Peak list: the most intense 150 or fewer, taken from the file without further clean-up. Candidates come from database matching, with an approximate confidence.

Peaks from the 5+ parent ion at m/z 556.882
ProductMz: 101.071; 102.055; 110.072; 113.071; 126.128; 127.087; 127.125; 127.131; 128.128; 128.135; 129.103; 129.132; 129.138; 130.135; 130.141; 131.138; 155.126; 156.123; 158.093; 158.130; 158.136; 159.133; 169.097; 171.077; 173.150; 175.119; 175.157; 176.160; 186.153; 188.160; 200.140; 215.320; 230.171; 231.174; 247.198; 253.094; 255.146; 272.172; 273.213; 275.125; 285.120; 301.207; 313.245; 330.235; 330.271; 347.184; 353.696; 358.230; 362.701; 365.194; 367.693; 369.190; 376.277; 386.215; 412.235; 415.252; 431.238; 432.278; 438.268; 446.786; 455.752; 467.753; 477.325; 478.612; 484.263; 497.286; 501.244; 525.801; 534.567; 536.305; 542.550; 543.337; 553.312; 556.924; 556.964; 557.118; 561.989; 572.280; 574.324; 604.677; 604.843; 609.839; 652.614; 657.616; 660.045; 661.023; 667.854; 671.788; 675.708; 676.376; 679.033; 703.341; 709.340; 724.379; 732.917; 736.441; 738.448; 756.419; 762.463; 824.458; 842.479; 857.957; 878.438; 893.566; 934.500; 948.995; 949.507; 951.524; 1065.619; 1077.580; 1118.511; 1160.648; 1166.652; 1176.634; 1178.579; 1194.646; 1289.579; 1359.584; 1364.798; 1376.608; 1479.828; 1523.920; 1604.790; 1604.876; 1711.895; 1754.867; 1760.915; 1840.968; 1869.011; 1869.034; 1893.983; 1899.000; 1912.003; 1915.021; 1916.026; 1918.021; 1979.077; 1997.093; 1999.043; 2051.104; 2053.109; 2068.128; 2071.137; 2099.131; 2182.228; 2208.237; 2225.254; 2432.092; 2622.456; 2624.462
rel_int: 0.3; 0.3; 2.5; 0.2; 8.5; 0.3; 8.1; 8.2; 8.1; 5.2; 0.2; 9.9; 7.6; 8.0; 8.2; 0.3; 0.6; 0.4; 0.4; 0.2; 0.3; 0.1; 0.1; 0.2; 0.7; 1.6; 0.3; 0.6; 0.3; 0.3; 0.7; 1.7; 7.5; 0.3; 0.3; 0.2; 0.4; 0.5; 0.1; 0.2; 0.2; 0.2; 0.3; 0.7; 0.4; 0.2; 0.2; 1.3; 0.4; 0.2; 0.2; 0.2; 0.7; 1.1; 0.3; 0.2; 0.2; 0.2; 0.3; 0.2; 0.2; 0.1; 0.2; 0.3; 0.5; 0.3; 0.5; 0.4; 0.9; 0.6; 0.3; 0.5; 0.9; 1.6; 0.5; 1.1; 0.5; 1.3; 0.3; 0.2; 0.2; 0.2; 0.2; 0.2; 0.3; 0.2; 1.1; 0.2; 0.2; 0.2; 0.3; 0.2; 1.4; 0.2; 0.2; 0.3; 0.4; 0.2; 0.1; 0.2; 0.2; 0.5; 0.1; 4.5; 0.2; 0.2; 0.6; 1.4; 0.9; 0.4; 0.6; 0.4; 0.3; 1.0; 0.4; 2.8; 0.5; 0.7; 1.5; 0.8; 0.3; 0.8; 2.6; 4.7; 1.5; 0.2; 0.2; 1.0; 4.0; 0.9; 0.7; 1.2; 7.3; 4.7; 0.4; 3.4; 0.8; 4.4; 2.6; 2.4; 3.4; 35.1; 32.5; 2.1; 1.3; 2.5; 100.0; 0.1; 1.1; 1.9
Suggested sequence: NIHDNK[+229.1629]VSGPLSGNSANHHADNPR (fairly confident)
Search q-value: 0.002; Protein: Nipped-B-like protein (NIPBL, Q6KC79); Residues: 217-240; Species: Homo sapiens; Observed mass: 2779.374 Da; Residues the ladder does not order: N1-H3, D4-K6, S8-G9, G13-N14, S15-H18
Peak annotations: 175.119 y1, 272.172 y2, 386.215 y3, 501.244 y4, 572.280 y5, 709.340 y6, 1118.511 y10, 1289.579 y12, 1376.608 y13, 365.194 b3, 951.524 b6, 525.801 b7²⁺, 1194.646 b9, 431.238 b10³⁺, 158.093 y1-NH3, 255.146 y2-NH3, 369.190 y3-NH3, 1359.584 y13-NH3, 347.184 b3-H2O, 934.500 b6-NH3, 467.753 b6-NH3²⁺, 1176.634 b9-H2O, 200.140 a2, 1166.652 a9, 110.072 immonium H, 230.171 tag ion, 126.128 tag reporter, 127.125 tag reporter, 127.131 tag reporter, 128.128 tag reporter, 128.135 tag reporter, 129.132 tag reporter, 129.138 tag reporter, 130.135 tag reporter, 130.141 tag reporter, 131.138 tag reporter, 231.174 tag ion 13C

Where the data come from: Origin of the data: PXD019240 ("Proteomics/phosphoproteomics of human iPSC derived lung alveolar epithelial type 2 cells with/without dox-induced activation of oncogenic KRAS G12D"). The sample was prepared from Homo sapiens. The sample: strain: iPSC line with NKX2-1 GFP and SFTPC tdTomato reporters; material: iPSC-derived alveolar epithelial type 2 cells; genotype: doxycycline-inducible KRAS G12D in AAVS1; extract: whole proteome; tmt mix: doxycycline vs vehicle. Proteolytic enzyme: trypsin. Which instrument? Q Exactive HF-X. Where isotope peaks gave a fragment's charge, it was converted to its singly charged m/z.